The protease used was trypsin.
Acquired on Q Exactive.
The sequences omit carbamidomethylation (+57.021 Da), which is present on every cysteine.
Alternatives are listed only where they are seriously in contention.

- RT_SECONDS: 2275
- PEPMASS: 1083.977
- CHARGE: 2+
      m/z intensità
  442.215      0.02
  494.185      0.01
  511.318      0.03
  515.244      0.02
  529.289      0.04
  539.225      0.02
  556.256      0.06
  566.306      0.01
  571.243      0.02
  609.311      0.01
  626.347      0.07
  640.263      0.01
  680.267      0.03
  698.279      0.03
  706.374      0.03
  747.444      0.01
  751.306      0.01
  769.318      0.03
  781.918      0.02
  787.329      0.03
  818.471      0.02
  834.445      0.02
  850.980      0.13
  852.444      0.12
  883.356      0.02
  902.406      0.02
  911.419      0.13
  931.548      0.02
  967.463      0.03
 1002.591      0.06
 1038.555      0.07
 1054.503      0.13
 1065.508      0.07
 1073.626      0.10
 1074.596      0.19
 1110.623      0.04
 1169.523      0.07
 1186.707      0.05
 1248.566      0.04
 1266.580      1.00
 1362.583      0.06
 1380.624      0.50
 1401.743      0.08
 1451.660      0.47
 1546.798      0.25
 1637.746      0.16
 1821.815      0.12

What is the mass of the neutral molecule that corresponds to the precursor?
Subtract 1.00728 from the m/z and multiply the result by 2: 2165.939 Da.

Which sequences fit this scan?
  ESEPSWANPDSDEPPPWAR - 0.99

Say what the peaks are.
1266.580 = y_11 | 1380.624 = y_12 | 1451.660 = y_13 | 1637.746 = y_14 | 911.419 = y_16++ | 1054.503 = y_9 | 1821.815 = y_16 | 852.444 = y_7 | 626.347 = y_5 | 1169.523 = y_10 | 556.256 = PSWAN internal | 1248.566 = y_11-H2O | 529.289 = y_4 | 698.279 = b_6-H2O | 706.374 = y_6-NH3 | 769.318 = b_7-H2O | 787.329 = b_7 | 967.463 = y_8 | 883.356 = b_8-H2O | 902.406 = y_16-H2O++ | 609.311 = y_5-NH3

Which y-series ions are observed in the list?
y4, y5, y7, y8, y9, y10, y11, y12, y13, y14 and y16.

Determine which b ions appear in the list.
b7.

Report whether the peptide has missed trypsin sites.
The peptide contains none.